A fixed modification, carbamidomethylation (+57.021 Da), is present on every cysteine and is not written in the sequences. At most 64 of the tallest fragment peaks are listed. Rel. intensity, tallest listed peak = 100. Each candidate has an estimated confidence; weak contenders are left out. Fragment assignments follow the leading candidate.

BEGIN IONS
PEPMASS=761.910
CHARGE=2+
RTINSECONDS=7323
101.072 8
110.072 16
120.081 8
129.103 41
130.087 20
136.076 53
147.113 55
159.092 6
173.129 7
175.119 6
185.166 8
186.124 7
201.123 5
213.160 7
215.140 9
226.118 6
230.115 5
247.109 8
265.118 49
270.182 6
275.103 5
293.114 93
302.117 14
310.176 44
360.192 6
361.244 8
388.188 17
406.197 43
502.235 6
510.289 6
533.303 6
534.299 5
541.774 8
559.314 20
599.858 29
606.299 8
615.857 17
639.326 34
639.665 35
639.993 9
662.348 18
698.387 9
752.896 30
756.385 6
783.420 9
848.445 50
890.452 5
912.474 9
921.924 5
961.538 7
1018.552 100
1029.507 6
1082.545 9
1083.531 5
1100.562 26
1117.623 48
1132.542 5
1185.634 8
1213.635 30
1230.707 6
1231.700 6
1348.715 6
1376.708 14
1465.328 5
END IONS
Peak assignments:
m/z 147.113: y1 +K
m/z 533.303: y4 +TER
m/z 662.348: y5 +E
m/z 848.445: y7 +SV
m/z 961.538: y8 +L
m/z 1018.552: y9 +G
m/z 1117.623: y10 +V
m/z 559.314: y10++
m/z 1230.707: y11 +I
m/z 615.857: y11++
m/z 293.114: b2 +EY
m/z 406.197: b3 +I
m/z 1376.708: b12
m/z 129.103: y1-H2O
m/z 130.087: y1-NH3
m/z 275.103: b2-H2O
m/z 388.188: b3-H2O
m/z 265.118: a2
m/z 1348.715: a12
m/z 173.129: internal-LS-CO
m/z 185.166: internal-IV-CO
m/z 201.123: internal-LS
m/z 213.160: internal-IV
m/z 270.182: internal-IVG
m/z 136.076: immonium Y
m/z 1231.700: y11 isotope
ID: EYIVGLSVETERK
Confidence: 99%
Modifications: none
Calculated monoisotopic mass: 1521.8039 Da
Protein match: Coatomer subunit alpha (COPA, P53621)
Location: 1059-1071
Taxon: Homo sapiens
Neutral mass: 1521.805 Da

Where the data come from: The biological material was derived from Homo sapiens. Experimental condition: material: cell line; strain: TOV112D. enzyme=trypsin. Fragment ions were generated by HCD.